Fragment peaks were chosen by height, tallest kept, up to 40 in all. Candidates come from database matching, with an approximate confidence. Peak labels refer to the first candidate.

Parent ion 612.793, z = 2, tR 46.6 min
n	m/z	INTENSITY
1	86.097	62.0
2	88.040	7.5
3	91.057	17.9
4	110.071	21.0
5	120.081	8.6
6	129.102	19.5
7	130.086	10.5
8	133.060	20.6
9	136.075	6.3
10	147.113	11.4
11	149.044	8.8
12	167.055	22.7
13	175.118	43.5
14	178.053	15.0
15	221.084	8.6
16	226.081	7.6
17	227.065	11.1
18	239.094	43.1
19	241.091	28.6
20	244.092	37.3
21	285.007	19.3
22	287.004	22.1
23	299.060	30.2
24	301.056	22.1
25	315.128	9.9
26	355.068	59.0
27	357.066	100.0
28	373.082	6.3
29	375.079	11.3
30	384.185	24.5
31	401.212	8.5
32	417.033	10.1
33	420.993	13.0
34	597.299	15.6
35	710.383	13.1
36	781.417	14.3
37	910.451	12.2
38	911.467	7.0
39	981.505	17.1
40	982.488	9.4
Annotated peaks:
mz,ion
175.118,y1
597.299,y5
710.383,y6
781.417,y7
910.451,y8
981.505,y9
244.092,b2
315.128,b3
226.081,b2-H2O
227.065,b2-NH3
88.040,a1
86.097,Imm-L/I
120.081,Imm-F
First choice: DQAEALSSTFR (99%)
Modified residues: none
Elemental formula: C51H81N15O20
Monoisotopic mass: 1223.5782 Da
Explained intensity: 31%
Bond coverage: 6 of 10
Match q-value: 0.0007
Species: Nitrospira moscoviensis
Measured neutral mass: 1223.571 Da
Order not shown by the fragments: D1-Q2, S7-F10

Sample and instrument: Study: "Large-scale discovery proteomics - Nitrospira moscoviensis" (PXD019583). The sample was prepared from Nitrospira moscoviensis. Experimental condition: run type: fraction series; strain: M-1; genome: NZ_CP011801.1; material: cells; medium: NOB mineral salts medium with nitrite; setting: membrane bioreactor, steady state; extract: soluble protein fraction, high pH reversed-phase fractionated; fraction: high pH fraction 3. Proteins were subjected to digestion with trypsin. Tandem mass spectra were obtained on Q Exactive.